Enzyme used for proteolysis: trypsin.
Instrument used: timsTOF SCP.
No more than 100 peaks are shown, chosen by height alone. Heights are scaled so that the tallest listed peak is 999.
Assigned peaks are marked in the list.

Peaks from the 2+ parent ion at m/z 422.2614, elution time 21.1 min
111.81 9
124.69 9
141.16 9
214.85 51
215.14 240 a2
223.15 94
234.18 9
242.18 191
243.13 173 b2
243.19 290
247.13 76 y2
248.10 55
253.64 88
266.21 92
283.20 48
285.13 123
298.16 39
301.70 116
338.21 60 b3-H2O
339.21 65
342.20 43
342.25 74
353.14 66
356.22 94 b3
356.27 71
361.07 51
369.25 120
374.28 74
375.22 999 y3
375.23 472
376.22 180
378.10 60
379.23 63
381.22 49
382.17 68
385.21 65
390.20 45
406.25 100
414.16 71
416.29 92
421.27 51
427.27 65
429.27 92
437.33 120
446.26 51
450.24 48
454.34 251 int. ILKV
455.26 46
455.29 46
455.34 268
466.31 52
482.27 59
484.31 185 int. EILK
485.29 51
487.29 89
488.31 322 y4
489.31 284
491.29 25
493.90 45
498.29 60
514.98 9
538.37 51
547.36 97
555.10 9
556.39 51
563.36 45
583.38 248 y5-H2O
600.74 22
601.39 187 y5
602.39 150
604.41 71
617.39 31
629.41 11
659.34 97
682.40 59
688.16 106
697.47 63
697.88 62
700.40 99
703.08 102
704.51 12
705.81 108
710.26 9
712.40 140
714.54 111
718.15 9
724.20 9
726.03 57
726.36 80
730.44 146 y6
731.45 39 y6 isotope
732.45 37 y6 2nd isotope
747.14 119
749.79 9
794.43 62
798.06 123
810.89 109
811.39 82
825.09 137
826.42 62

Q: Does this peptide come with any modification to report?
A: Nope.

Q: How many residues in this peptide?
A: A total of 7 residues.

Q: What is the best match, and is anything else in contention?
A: IEILKVE
Confidence in the match: 95%

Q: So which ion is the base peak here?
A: m/z 375.22 is labelled y3, which refers to the last 3 residues (KVE), charge 1+.

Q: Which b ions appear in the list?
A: b2 and b3.

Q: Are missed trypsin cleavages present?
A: After K5; 1 in total.